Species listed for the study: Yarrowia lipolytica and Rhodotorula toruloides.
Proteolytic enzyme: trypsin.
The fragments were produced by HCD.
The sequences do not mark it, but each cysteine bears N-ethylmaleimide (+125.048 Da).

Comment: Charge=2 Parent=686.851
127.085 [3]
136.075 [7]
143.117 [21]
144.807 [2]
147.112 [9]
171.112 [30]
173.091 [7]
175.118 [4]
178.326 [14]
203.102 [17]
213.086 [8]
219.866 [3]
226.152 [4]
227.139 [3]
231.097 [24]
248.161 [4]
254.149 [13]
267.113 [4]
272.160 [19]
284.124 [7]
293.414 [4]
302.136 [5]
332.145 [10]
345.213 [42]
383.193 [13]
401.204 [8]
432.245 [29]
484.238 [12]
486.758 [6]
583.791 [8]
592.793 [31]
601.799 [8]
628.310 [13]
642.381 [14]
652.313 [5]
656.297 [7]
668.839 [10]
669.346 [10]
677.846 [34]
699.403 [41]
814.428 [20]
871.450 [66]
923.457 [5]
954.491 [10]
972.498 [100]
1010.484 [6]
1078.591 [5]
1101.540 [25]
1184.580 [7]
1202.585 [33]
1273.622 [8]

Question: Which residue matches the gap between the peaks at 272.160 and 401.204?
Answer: For a gap of 129.044, the match is glutamate (E), with residue mass 129.043.

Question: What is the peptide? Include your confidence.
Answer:
- VATETGDGPLSPTK (confidence 99%)

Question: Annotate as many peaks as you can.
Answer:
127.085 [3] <?>
136.075 [7] <?>
143.117 [21] <a2>
144.807 [2] <?>
147.112 [9] <y1>
171.112 [30] <b2>
173.091 [7] <int. AT>
175.118 [4] <?>
178.326 [14] <?>
203.102 [17] <int. TE-CO>
213.086 [8] <int. TE-H2O>
219.866 [3] <?>
226.152 [4] <?>
227.139 [3] <?>
231.097 [24] <int. TE>
248.161 [4] <y2>
254.149 [13] <b3-H2O>
267.113 [4] <?>
272.160 [19] <b3>
284.124 [7] <int. ATE-H2O>
293.414 [4] <?>
302.136 [5] <int. ATE>
332.145 [10] <int. TET>
345.213 [42] <y3>
383.193 [13] <b4-H2O>
401.204 [8] <b4>
432.245 [29] <y4>
484.238 [12] <b5-H2O>
486.758 [6] <y10++>
583.791 [8] <?>
592.793 [31] <y12-H2O++>
601.799 [8] <y12++>
628.310 [13] <y13-H2O++>
642.381 [14] <y6>
652.313 [5] <?>
656.297 [7] <?>
668.839 [10] <?>
669.346 [10] <?>
677.846 [34] <parent-H2O++>
699.403 [41] <y7>
814.428 [20] <y8>
871.450 [66] <y9>
923.457 [5] <?>
954.491 [10] <y10-H2O>
972.498 [100] <y10>
1010.484 [6] <b11-H2O>
1078.591 [5] <?>
1101.540 [25] <y11>
1184.580 [7] <y12-H2O>
1202.585 [33] <y12>
1273.622 [8] <y13>

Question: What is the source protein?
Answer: HECT-type E3 ubiquitin transferase (FGENESH: predicted gene_1.791, A0A0K3C8X7, Rhodotorula toruloides), residues 1125 to 1138; the same sequence is also encoded elsewhere (other genes: 1).